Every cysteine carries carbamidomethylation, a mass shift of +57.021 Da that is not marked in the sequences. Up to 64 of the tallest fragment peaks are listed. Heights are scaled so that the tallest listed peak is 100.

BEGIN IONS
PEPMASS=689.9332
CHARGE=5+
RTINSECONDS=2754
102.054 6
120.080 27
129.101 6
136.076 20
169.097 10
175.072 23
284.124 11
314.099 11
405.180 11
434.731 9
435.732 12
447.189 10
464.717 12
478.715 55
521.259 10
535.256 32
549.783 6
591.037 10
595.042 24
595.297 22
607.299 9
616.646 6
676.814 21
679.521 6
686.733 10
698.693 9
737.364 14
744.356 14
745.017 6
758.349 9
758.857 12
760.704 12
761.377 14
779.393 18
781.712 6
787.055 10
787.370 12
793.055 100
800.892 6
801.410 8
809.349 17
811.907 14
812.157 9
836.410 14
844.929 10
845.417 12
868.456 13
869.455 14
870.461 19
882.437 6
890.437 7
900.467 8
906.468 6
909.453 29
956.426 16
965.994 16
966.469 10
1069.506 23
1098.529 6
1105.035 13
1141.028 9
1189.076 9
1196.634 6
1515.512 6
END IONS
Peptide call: DSESPRHFIPADYLESTEEFIRRRHDDK
Confidence in the match: 0.90
Molecular formula: C149H225N45O50 | Calculated monoisotopic mass: 3444.6447 Da | Explained intensity: 59% | Source protein: Sorbin and SH3 domain-containing protein 1 (SORBS1, Q9BX66) | Position in protein: 710-737 | Organism: Homo sapiens | Measured neutral mass: 3444.630 Da | Stretches of unproven order: D1-H7, T17-K28
Fragment assignments: 102.054 [Imm-E] | 120.080 [Imm-F] | 129.101 [y1-H2O] | 136.076 [Imm-Y] | 169.097 [int. PA] | 175.072 [a2] | 284.124 [int. PAD] | 314.099 [b3-H2O] | 405.180 [b7²⁺] | 447.189 [int. PADY] | 478.715 [b8²⁺] | 535.256 [b9²⁺] | 676.814 [b12²⁺] | 698.693 [y16³⁺] | 758.349 [b13²⁺] | 758.857 [b13²⁺ 13C] | 760.704 [y18³⁺] | 793.055 [y19³⁺] | 801.410 [y12²⁺] | 809.349 [b7] | 836.410 [y13-NH3²⁺] | 844.929 [y13²⁺] | 909.453 [y14²⁺] | 956.426 [b8] | 965.994 [y15²⁺] | 1069.506 [b9] | 1105.035 [y17²⁺] | 1189.076 [y19²⁺]

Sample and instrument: In terms of species, the sample is from Homo sapiens. Protein cleavage by trypsin. Fragmentation type: HCD.